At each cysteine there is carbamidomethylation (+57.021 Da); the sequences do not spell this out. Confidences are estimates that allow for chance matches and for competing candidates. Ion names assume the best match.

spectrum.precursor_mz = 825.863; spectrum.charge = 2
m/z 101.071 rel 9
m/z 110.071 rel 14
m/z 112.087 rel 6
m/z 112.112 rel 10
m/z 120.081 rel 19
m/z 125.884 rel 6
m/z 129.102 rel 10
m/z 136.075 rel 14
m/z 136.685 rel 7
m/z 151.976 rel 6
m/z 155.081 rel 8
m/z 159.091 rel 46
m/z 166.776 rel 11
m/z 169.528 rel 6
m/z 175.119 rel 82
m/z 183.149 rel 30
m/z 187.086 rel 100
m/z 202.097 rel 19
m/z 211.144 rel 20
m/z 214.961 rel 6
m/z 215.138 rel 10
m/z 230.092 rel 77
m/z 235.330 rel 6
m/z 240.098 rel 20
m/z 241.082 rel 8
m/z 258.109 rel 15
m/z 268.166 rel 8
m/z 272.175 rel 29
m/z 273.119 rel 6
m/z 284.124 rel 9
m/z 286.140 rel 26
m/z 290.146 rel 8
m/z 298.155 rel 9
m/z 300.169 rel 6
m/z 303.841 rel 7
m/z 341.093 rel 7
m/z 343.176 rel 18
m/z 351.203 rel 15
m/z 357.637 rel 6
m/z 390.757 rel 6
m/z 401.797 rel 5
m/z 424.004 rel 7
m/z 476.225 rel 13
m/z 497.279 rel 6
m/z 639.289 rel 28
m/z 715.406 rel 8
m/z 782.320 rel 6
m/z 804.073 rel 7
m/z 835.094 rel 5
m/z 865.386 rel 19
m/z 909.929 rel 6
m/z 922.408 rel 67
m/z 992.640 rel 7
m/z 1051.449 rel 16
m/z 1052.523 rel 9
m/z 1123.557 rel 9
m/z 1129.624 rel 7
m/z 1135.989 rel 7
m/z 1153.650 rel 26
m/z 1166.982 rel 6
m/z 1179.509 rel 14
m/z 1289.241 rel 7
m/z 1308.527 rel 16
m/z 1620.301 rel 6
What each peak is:
| m/z | ion |
|---|---|
| 175.119 | y1 +R |
| 290.146 | y2 +D |
| 476.225 | y3 +W |
| 639.289 | y4 +Y |
| 865.386 | y6 +PE |
| 922.408 | y7 +G |
| 1051.449 | y8 +E |
| 1179.509 | y9 +Q |
| 230.092 | b1 +[Carbamyl]-W |
| 343.176 | b2 +I |
| 273.119 | y2-NH3 |
| 202.097 | a1 |
| 155.081 | int(GP) |
| 240.098 | int(EQ-H2O) |
| 258.109 | int(EQ) |
| 284.124 | int(EGP) |
| 101.071 | Imm-Q |
| 112.087 | Imm-R-NH3 |
| 136.075 | Imm-Y |
| 159.091 | Imm-W |
Proposed peptide: [Carbamyl]-WIEQEGPEYWDR (near certain, 99%)
Explained intensity: 48% | Order not shown by the fragments: P7-E8

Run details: The sample derives from Homo sapiens. Experimental condition: clinical group: histologically normal; time: adult; material: CD4+ T cells; extract: basic reversed-phase peptide fractionation; method: basic reversed-phase fractionation, LTQ Orbitrap Velos; fraction: 18. Fragmentation technique: HCD.